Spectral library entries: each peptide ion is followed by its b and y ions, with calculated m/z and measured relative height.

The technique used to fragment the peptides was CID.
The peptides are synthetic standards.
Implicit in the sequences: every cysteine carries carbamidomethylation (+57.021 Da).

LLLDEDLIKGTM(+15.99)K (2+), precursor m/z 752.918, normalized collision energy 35
227.1754 <10> b2
294.1482 <4> y2
340.2595 <4> b3
347.2018 <1> y6(2+)
395.1959 <3> y3
403.7439 <1> y7(2+)
452.2173 <30> y4
455.2864 <13> b4
461.2573 <2> y8(2+)
525.7786 <13> y9(2+)
527.3132 <2> b9(2+)
580.3123 <42> y5
583.2921 <22> y10(2+)
584.3290 <6> b5
606.3477 <2> b11(2+)
639.8341 <100> y11(2+)
679.8654 <4> b12(2+)
693.3964 <24> y6
696.3762 <23> y12(2+)
699.3560 <31> b6
806.4804 <25> y7
812.4400 <30> b7
921.5074 <26> y8
925.5240 <21> b8
1050.5499 <27> y9
1053.6190 <4> b9
1110.6405 <4> b10
1165.5769 <33> y10
1211.6882 <8> b11
1278.6610 <28> y11
1358.7236 <6> b12
1391.7450 <1> y12

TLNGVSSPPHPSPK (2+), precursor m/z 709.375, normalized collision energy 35
215.1390 <1> b2
244.1656 <4> y2
329.1819 <2> b3
331.1976 <2> y3
380.2110 <1> y7(2+)
386.2034 <3> b4
428.2504 <20> y4
467.2431 <11> y9(2+)
485.2718 <6> b5
544.2802 <1> b11(2+)
545.2880 <3> y11(2+)
565.3093 <3> y5
572.3038 <2> b6
602.3094 <46> y12(2+)
636.3226 <1> b13(2+)
659.3359 <8> b7
662.3621 <5> y6
756.3887 <1> b8
759.4148 <74> y7
846.4468 <33> y8
853.4414 <1> b9
933.4789 <100> y9
990.5003 <33> b10
1032.5472 <7> y10
1087.5531 <2> b11
1089.5687 <13> y11
1174.5851 <6> b12
1203.6117 <7> y12
1271.6378 <1> b13
1316.6957 <1> y13

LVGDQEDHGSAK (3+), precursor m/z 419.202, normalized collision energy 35
147.1128 <1> y1
213.1598 <11> b2
218.1499 <1> y2
250.1348 <1> y5(2+)
270.1812 <1> b3
305.1819 <1> y3
307.6483 <1> y6(2+)
372.1696 <1> y7(2+)
385.2082 <1> b4
436.1989 <2> y8(2+)
447.7012 <1> b8(2+)
476.2120 <1> b9(2+)
493.7123 <1> y9(2+)
499.2623 <1> y5
513.2667 <3> b5
519.7280 <1> b10(2+)
522.2231 <100> y10(2+)
555.2465 <1> b11(2+)
571.7573 <14> y11(2+)
614.2892 <1> y6
642.3093 <1> b6
743.3318 <1> y7
757.3363 <1> b7
871.3904 <1> y8
986.4174 <1> y9

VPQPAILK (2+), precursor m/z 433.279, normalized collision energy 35
147.1128 <1> y1
197.1284 <3> b2
222.6627 <1> y4(2+)
260.1969 <3> y2
271.1891 <1> y5(2+)
325.1870 <2> b3
335.2183 <1> y6(2+)
373.2809 <1> y3
383.7447 <100> y7(2+)
422.2398 <1> b4
444.3181 <1> y4
493.2769 <1> b5
541.3708 <12> y5
606.3610 <1> b6
669.4294 <10> y6
719.4450 <3> b7
766.4822 <4> y7

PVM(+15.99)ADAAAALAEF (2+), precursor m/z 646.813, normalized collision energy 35
197.1284 <1> b2
295.1288 <19> y2
344.1638 <1> b3
366.1660 <22> y3
415.2010 <1> b4
479.2500 <38> y4
530.2279 <6> b5
550.2871 <38> y5
601.2650 <14> b6
621.3243 <21> y6
672.3021 <28> b7
692.3614 <10> y7
743.3392 <46> b8
763.3985 <4> y8
814.3763 <94> b9
878.4254 <2> y9
927.4604 <100> b10
949.4625 <3> y10
998.4976 <73> b11
1096.4979 <1> y11
1127.5402 <18> b12
1195.5664 <1> y12